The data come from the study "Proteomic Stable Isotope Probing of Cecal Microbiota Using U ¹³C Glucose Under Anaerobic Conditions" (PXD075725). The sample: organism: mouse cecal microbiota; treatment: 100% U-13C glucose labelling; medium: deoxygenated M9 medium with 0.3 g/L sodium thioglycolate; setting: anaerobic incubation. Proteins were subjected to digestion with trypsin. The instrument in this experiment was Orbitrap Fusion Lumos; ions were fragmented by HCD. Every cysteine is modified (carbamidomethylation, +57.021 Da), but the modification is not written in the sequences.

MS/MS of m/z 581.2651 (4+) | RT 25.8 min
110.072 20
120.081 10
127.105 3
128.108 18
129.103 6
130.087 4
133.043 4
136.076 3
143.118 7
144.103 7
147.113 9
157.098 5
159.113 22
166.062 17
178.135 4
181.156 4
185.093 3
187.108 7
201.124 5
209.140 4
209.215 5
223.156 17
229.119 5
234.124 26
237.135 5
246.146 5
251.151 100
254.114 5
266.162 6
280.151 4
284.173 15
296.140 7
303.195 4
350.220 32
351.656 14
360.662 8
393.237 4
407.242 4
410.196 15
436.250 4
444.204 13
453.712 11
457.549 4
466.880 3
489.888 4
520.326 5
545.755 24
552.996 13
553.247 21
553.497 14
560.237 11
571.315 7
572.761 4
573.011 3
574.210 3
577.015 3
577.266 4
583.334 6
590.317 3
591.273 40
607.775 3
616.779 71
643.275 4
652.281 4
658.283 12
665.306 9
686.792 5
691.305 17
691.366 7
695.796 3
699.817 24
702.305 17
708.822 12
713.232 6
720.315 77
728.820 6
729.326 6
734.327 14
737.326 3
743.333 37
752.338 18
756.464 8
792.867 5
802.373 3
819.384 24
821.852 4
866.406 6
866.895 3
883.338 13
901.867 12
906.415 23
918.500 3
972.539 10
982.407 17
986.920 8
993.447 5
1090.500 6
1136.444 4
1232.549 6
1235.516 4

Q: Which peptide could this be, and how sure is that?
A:
  LHVGICGEHGGDPSSVEFCHK - 99%

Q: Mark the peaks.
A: 147.11 y1; 284.17 y2; 444.20 y3; 591.27 y4; 296.14 y4 2+; 720.32 y5; 360.66 y5 2+; 819.38 y6; 410.20 y6 2+; 906.42 y7; 453.71 y7 2+; 993.45 y8; 1090.50 y9; 545.76 y9 2+; 728.82 y13 2+; 821.85 y15 2+; 901.87 y16 2+; 986.92 y18 2+; 658.28 y18 3+; 691.31 y19 3+; 553.00 y20 4+; 251.15 b2; 350.22 b3; 407.24 b4; 520.33 b5; 1232.55 b12; 616.78 b12 2+; 665.31 b13 2+; 708.82 b14 2+; 752.34 b15 2+; 129.10 y1-H2O; 130.09 y1-NH3; 266.16 y2-H2O; 702.31 y5-H2O; 351.66 y5-H2O 2+; 607.78 b12-H2O 2+; 699.82 b14-H2O 2+; 743.33 b15-H2O 2+; 792.87 b16-H2O 2+; 223.16 a2; 577.02 precursor-NH3 4+; 157.10 int VG; 159.11 int SV-CO; 185.09 int PS; 187.11 int SV; 201.12 int VE-CO; 209.14 int HV-CO; 229.12 int VE; 237.14 int HV; 574.21 int EFCH; 110.07 Imm-H; 120.08 Imm-F; 133.04 Imm-C(cam); 553.25 y20 4+ M+1; 553.50 y20 4+ M+2; 577.27 precursor-NH3 4+ M+1; 729.33 y13 2+ M+1